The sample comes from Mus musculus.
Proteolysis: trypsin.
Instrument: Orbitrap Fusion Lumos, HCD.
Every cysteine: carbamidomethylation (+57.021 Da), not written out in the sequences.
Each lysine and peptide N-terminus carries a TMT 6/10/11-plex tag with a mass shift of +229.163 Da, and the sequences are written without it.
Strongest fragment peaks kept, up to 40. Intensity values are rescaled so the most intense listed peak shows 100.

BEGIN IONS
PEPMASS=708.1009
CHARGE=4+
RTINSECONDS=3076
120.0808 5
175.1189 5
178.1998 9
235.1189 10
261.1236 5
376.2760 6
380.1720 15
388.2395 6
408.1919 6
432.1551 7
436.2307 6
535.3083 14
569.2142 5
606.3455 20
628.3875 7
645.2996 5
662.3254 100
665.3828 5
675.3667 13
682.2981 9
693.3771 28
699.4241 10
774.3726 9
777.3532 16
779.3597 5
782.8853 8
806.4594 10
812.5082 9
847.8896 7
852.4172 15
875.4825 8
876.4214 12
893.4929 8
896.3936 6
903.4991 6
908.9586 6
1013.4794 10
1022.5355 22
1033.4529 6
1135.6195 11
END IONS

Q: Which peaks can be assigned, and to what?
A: y1 +R 175.1189, y3 +NF 436.2307, y5 +PE 662.3254, y6 +D 777.3532, y7 +V 876.4214, y8 +H 1013.4794, y12++ 779.3597, y13++ +H 847.8896, b2 +GT 388.2395, b3 +F 535.3083, b4 +A 606.3455, b5 +S 693.3771, b6 +L 806.4594, b7 +S 893.4929, b8 +E 1022.5355, b9 +L 1135.6195, b12++ +HCD 774.3726, b13++ +R 852.4172, b14++ +L 908.9586, y5-NH3 645.2996, y6-H2O++ 380.1720, b5-H2O 675.3667, b7-H2O 875.4825, a5 665.3828, immonium F 120.0808

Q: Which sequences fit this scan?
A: GTFASLSELHCDRLHVDPENFR
P(correct): 0.99
Also possible: none close